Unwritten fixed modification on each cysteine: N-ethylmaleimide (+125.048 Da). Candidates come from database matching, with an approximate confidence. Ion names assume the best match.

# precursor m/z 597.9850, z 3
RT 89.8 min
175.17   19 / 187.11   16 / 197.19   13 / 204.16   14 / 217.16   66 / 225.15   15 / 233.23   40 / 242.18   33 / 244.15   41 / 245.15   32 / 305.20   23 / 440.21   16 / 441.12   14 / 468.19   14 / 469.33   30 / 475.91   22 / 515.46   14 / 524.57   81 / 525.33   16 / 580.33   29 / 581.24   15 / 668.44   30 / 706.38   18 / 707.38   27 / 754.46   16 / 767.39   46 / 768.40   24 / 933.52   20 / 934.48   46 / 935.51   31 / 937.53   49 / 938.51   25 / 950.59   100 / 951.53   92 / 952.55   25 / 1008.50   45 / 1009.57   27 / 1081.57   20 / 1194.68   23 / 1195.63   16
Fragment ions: 937.53 [y8] | 767.39 [y6] | 1008.50 [y9] | 242.18 [b2] | 469.33 [y8 2+] | 668.44 [y5] | 580.33 [b6-H2O] | 1009.57 [y9 isotope] | 938.51 [y8 isotope] | 768.40 [y6 isotope] | 1194.68 [y11] | 1195.63 [y11 isotope] | 187.11 [y2-NH3] | 440.21 [y4] | 225.15 [b2-NH3] | 581.24 [b6-H2O isotope] | 204.16 [y2] | 468.19 [b5-NH3]
Possible identities:
#1 LQGEGLSVAGIVCHVGK | almost certain
Molecular formula: C78H130N22O24S; Intensity explained: 38%; Bonds covered: 8 of 16; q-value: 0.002; Observed mass: 1790.933 Da; Stretches of unproven order: L1-Q2, G3-L6, S7-V8, G10-I11, H14-V15, G16-K17

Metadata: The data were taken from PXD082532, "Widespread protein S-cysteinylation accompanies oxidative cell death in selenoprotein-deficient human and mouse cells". The study covers Homo sapiens and Mus musculus. For digestion, trypsin was used. The fragmentation method was HCD, and the measurements were made on Orbitrap Fusion Lumos. Low-resolution MS/MS; allow 0.5 m/z on fragment masses.